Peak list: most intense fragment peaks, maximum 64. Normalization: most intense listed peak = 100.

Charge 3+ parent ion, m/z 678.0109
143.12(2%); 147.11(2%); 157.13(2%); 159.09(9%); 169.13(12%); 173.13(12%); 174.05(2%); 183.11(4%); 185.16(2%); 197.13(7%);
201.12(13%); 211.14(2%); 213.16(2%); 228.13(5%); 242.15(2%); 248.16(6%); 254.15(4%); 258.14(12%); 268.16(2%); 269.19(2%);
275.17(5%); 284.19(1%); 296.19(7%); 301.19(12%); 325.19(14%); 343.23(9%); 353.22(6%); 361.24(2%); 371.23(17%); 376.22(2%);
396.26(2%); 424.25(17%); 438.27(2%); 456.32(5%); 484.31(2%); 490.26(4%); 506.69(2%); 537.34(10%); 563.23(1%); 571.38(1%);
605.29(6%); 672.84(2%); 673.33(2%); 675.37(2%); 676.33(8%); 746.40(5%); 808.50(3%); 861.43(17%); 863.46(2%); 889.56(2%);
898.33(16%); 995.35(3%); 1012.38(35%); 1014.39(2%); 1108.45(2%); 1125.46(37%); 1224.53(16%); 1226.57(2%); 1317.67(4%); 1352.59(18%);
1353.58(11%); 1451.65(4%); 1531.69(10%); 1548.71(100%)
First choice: ISLGLPVGAVINC(+119.00)ADNTGAK (0.90)
Chemical formula: C85H146N24O29S2
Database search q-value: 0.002
Protein: Large ribosomal subunit protein uL14 (RPL23, P62829)
Protein positions: 16-35
Protein's organism: Homo sapiens
Measured neutral mass: 2031.011 Da
Order not fixed by the main ion series: I1-S2, L3-G4, G8-A9, G18-A19
Assignments:
143.12(2%) [unknown]; 147.11(2%) [y1]; 157.13(2%) [unknown]; 159.09(9%) [unknown]; 169.13(12%) [internal PV-CO]; 173.13(12%) [a2]; 174.05(2%) [unknown]; 183.11(4%) [b2-H2O]; 185.16(2%) [internal VI-CO]; 197.13(7%) [internal PV];
201.12(13%) [b2]; 211.14(2%) [internal LP]; 213.16(2%) [internal VI]; 228.13(5%) [internal IN]; 242.15(2%) [unknown]; 248.16(6%) [unknown]; 254.15(4%) [internal PVG]; 258.14(12%) [y3-NH3]; 268.16(2%) [internal GLP]; 269.19(2%) [unknown];
275.17(5%) [y3]; 284.19(1%) [internal LGL]; 296.19(7%) [b3-H2O]; 301.19(12%) [unknown]; 325.19(14%) [internal PVGA]; 343.23(9%) [a4]; 353.22(6%) [b4-H2O]; 361.24(2%) [unknown]; 371.23(17%) [b4]; 376.22(2%) [y4];
396.26(2%) [unknown]; 424.25(17%) [internal PVGAV]; 438.27(2%) [unknown]; 456.32(5%) [a5]; 484.31(2%) [b5]; 490.26(4%) [y5]; 506.69(2%) [y9^2]; 537.34(10%) [internal PVGAVI]; 563.23(1%) [y10^2]; 571.38(1%) [unknown];
605.29(6%) [y6]; 672.84(2%) [unknown]; 673.33(2%) [unknown]; 675.37(2%) [unknown]; 676.33(8%) [y7]; 746.40(5%) [unknown]; 808.50(3%) [b9]; 861.43(17%) [unknown]; 863.46(2%) [unknown]; 889.56(2%) [b10-H2O];
898.33(16%) [y8]; 995.35(3%) [y9-NH3]; 1012.38(35%) [y9]; 1014.39(2%) [unknown]; 1108.45(2%) [y10-NH3]; 1125.46(37%) [y10]; 1224.53(16%) [y11]; 1226.57(2%) [unknown]; 1317.67(4%) [unknown]; 1352.59(18%) [y13];
1353.58(11%) [unknown]; 1451.65(4%) [y14]; 1531.69(10%) [y15-NH3]; 1548.71(100%) [y15]

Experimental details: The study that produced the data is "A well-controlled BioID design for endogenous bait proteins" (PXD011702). The origin of the sample is Homo sapiens. Experimental condition: strain: HCT116; material: cells; treatment: doxorubicin and biotin; dose: doxorubicin 1 µM; biotin 50 µM; time: 24 h; medium: McCoy's 5A with dialyzed FBS; extract: streptavidin enrichment of biotinylated proteins. Protease for the digest: trypsin. MS instrument: Q Exactive. Note that fragments of known charge are reported as if singly charged.